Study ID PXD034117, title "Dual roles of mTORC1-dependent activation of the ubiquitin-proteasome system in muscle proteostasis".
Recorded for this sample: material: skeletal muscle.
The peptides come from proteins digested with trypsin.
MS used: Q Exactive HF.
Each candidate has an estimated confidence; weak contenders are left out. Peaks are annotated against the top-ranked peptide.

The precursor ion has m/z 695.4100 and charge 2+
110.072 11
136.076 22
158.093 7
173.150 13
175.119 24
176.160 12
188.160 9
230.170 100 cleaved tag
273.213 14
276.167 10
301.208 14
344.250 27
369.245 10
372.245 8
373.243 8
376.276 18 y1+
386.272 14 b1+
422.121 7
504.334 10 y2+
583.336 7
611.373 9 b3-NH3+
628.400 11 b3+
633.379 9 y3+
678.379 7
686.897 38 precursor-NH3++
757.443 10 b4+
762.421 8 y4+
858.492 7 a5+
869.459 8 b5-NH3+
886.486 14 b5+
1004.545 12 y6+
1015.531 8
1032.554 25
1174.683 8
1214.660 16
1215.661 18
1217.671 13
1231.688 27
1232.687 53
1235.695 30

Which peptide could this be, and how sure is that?
(tmt)-RIEEEQK(tmt)
Probability correct: 98%
Alternatives: none

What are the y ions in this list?
y1, y2, y3, y4 and y6.

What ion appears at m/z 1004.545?
At m/z 1004.545 the ion is y6+, which denotes the last 6 residues (IEEEQK), charge 1+.